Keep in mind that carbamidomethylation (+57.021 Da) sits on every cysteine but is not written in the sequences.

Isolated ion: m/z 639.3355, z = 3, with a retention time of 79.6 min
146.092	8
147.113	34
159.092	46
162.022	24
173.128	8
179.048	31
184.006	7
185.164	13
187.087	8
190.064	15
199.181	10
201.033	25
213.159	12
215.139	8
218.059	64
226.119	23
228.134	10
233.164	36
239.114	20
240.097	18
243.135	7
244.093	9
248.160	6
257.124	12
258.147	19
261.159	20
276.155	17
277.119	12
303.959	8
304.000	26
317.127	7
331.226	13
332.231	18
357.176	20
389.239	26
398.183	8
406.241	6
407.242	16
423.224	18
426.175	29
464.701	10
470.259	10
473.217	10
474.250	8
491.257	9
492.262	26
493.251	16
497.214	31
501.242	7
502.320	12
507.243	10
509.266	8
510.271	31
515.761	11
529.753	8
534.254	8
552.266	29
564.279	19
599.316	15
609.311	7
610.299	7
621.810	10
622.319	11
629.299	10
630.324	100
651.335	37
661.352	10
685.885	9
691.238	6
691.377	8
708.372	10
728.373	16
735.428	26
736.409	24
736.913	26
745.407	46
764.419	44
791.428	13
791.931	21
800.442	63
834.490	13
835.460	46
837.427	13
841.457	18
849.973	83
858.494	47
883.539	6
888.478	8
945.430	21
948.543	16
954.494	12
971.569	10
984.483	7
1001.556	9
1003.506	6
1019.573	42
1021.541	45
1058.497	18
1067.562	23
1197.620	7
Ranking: {"GCVQTRNELLNEILEK": "near certain, 99%"}
Modified residues: only the fixed ones | Error: +0.7 ppm | Share of listed intensity explained: 36% | Backbone bonds with an ion: 11 of 15 | Protein: Steroid 17-alpha-hydroxylase/17,20 lyase (CYP17A1, P05185) | Measured neutral mass: 1914.985 Da
Labelled peaks: 849.973 (y14++), 218.059 (b2+), 800.442 (y13++), 858.494 (y7+), 745.407 (y6+), 147.113 (y1+), 389.239 (y3+), 736.913 (y12++ isotope), 736.409 (y12++), 791.931 (y13-NH3++), 945.430 (b8+), 357.176 (NEL internal), 258.147 (y2-H2O+), 1058.497 (b9+), 841.457 (y7-NH3+), 276.155 (y2+), 728.373 (y6-NH3+), 599.316 (y10-NH3++), 190.064 (a2+), 791.428 (y13-H2O++), 502.320 (y4+), 971.569 (y8+), 473.217 (b8++), 470.259 (NELL internal), 464.701 (b8-NH3++), 685.885 (y11++), 529.753 (b9++), 317.127 (b3+), 501.242 (TRNE internal), 1197.620 (y10-NH3+)

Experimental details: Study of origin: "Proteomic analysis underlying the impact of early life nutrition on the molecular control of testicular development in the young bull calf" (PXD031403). Organism: Bos taurus. Sample conditions: material: testes parenchyma. The proteins had been digested by trypsin. For these measurements the instrument was Q Exactive and fragmentation was done by HCD.